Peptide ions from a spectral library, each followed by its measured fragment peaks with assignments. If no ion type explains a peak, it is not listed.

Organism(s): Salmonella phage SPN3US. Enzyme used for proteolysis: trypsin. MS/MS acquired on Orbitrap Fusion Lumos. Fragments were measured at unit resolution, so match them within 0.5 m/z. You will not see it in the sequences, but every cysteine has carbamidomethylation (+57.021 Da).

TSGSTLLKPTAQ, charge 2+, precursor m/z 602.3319
[
mass 129.1, relInt 0.40, annotation y1-H2O
mass 147.1, relInt 0.49, annotation y1
mass 161.2, relInt 0.76, annotation a2
mass 171.1, relInt 0.40, annotation b2-H2O
mass 189.1, relInt 0.67, annotation b2
mass 218.2, relInt 0.17, annotation y2 or a3
mass 228.1, relInt 0.44, annotation b3-H2O
mass 246.2, relInt 0.13, annotation b3
mass 315.2, relInt 0.18, annotation b4-H2O
mass 319.3, relInt 0.12, annotation y3
mass 329.2, relInt 0.19, annotation y6++
mass 398.3, relInt 0.26, annotation y4-H2O
mass 416.2, relInt 1.00, annotation y4
mass 508.4, relInt 0.15, annotation y10++
mass 544.4, relInt 0.50, annotation y5
mass 593.5, relInt 0.29, annotation parent-H2O++
mass 657.5, relInt 0.51, annotation y6
mass 770.5, relInt 0.27, annotation y7 or b8-H2O
mass 871.5, relInt 0.18, annotation y8
mass 1015.5, relInt 0.43, annotation y10
]
Conf.: 99%

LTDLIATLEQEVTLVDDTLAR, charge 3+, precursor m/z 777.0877
[
mass 175.1, relInt 0.10, annotation y1
mass 187.2, relInt 0.33, annotation a2
mass 197.1, relInt 0.05, annotation b2-H2O
mass 215.2, relInt 0.24, annotation b2
mass 229.1, relInt 0.06, annotation y2-NH3
mass 246.2, relInt 0.07, annotation y2
mass 330.1, relInt 0.54, annotation b3
mass 342.1, relInt 0.04, annotation y3-NH3
mass 359.2, relInt 0.07, annotation y3
mass 415.2, relInt 0.25, annotation a4
mass 425.2, relInt 0.07, annotation b4-H2O
mass 443.2, relInt 0.36, annotation b4
mass 444.2, relInt 0.10, annotation b4 isotope
mass 460.3, relInt 0.22, annotation y4
mass 528.3, relInt 0.13, annotation a5
mass 538.2, relInt 0.08, annotation b5-H2O
mass 556.3, relInt 0.24, annotation b5
mass 557.4, relInt 0.04, annotation b5 isotope
mass 575.4, relInt 0.30, annotation y5
mass 576.4, relInt 0.05, annotation y5 isotope
mass 627.4, relInt 0.11, annotation b6
mass 690.3, relInt 0.76, annotation y6
mass 691.3, relInt 0.19, annotation y6 isotope
mass 728.3, relInt 0.13, annotation b7
mass 729.3, relInt 0.08, annotation b7 isotope
mass 789.3, relInt 1.00, annotation y7
mass 790.3, relInt 0.52, annotation y7 isotope
mass 823.5, relInt 0.09, annotation b8-H2O
mass 824.4, relInt 0.05, annotation b8-H2O isotope
mass 841.5, relInt 0.06, annotation b8
mass 902.4, relInt 0.35, annotation y8
mass 903.5, relInt 0.19, annotation y8 isotope
mass 952.5, relInt 0.05, annotation b9-H2O
mass 970.6, relInt 0.07, annotation b9
mass 1003.5, relInt 0.75, annotation y9
mass 1004.5, relInt 0.27, annotation y9 isotope
mass 1102.5, relInt 0.15, annotation y10
mass 1103.6, relInt 0.09, annotation y10 isotope
]
Conf.: 99%

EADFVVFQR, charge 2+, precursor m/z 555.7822
[
mass 102.2, relInt 0.05, annotation a1
mass 120.2, relInt 0.56, annotation imm F
mass 173.2, relInt 0.21, annotation a2
mass 175.2, relInt 0.23, annotation y1
mass 183.3, relInt 0.17, annotation b2-H2O
mass 201.2, relInt 0.10, annotation b2
mass 285.3, relInt 0.03, annotation y2-H2O
mass 286.3, relInt 0.07, annotation y2-NH3
mass 288.3, relInt 0.04, annotation a3
mass 298.2, relInt 0.20, annotation b3-H2O
mass 303.3, relInt 0.11, annotation y2
mass 316.2, relInt 0.13, annotation b3
mass 433.3, relInt 0.09, annotation y3-NH3
mass 445.3, relInt 0.20, annotation b4-H2O
mass 446.3, relInt 0.03, annotation b4-H2O isotope
mass 450.4, relInt 0.50, annotation y3
mass 451.3, relInt 0.04, annotation y3 isotope
mass 463.3, relInt 0.05, annotation b4
mass 532.4, relInt 0.06, annotation y4-NH3
mass 544.3, relInt 0.08, annotation b5-H2O
mass 549.4, relInt 1.00, annotation y4
mass 550.4, relInt 0.07, annotation y4 isotope
mass 562.3, relInt 0.06, annotation b5
mass 648.4, relInt 0.58, annotation y5
mass 649.4, relInt 0.05, annotation y5 isotope
mass 795.5, relInt 0.24, annotation y6
mass 910.5, relInt 0.32, annotation y7
mass 911.5, relInt 0.04, annotation y7 isotope
]
Conf.: 99%

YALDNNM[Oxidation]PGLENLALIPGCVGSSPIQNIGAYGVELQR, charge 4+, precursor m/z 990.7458
[
mass 136.1, relInt 0.47, annotation imm Y
mass 175.1, relInt 0.38, annotation y1
mass 235.1, relInt 0.29, annotation b2
mass 303.3, relInt 0.21, annotation y2
mass 348.2, relInt 0.20, annotation b3
mass 416.3, relInt 0.45, annotation y3
mass 545.2, relInt 0.53, annotation y4
mass 546.3, relInt 0.20, annotation y4 isotope
mass 644.3, relInt 0.20, annotation y5
mass 701.4, relInt 1.00, annotation y6
mass 702.4, relInt 0.47, annotation y6 isotope
mass 821.3, relInt 0.31, annotation b7-NH3
mass 822.3, relInt 0.18, annotation b7-NH3 isotope
mass 864.5, relInt 0.67, annotation y7
mass 865.5, relInt 0.41, annotation y7 isotope
mass 935.5, relInt 0.35, annotation y8
mass 1101.8, relInt 0.79, annotation y21++
mass 1105.5, relInt 0.27, annotation b10
mass 1219.6, relInt 0.27, annotation y11
mass 1220.5, relInt 0.26, annotation y11 isotope
]
Conf.: 98%

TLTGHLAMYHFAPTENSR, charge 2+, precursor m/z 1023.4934
[
mass 110.1, relInt 0.32, annotation imm H
mass 175.1, relInt 0.19, annotation y1
mass 187.1, relInt 0.33, annotation a2
mass 215.2, relInt 0.26, annotation b2
mass 244.2, relInt 0.13, annotation y2-H2O
mass 262.2, relInt 0.18, annotation y2
mass 376.2, relInt 0.25, annotation y3
mass 482.3, relInt 0.59, annotation a5
mass 505.3, relInt 0.12, annotation y4
mass 510.3, relInt 0.97, annotation b5
mass 605.4, relInt 0.33, annotation b6-H2O
mass 623.3, relInt 0.56, annotation b6
mass 666.4, relInt 0.15, annotation a7
mass 676.4, relInt 0.32, annotation b7-H2O
mass 686.3, relInt 0.19, annotation y6-NH3
mass 694.4, relInt 0.48, annotation b7
mass 703.3, relInt 1.00, annotation y6
mass 712.4, relInt 0.30, annotation y12++
mass 774.4, relInt 0.98, annotation y7
mass 825.5, relInt 0.44, annotation b8
mass 837.5, relInt 0.20, annotation y14++
mass 865.9, relInt 0.21, annotation y15++
mass 916.5, relInt 0.28, annotation y16++
mass 921.5, relInt 0.88, annotation y8
mass 988.6, relInt 0.34, annotation b9
mass 1058.5, relInt 0.92, annotation y9
mass 1059.4, relInt 0.19, annotation y9 isotope
mass 1125.5, relInt 0.15, annotation b10
mass 1221.6, relInt 0.39, annotation y10
mass 1272.5, relInt 0.14, annotation b11
mass 1352.6, relInt 0.20, annotation y11
mass 1423.5, relInt 0.37, annotation y12
]
Conf.: 99%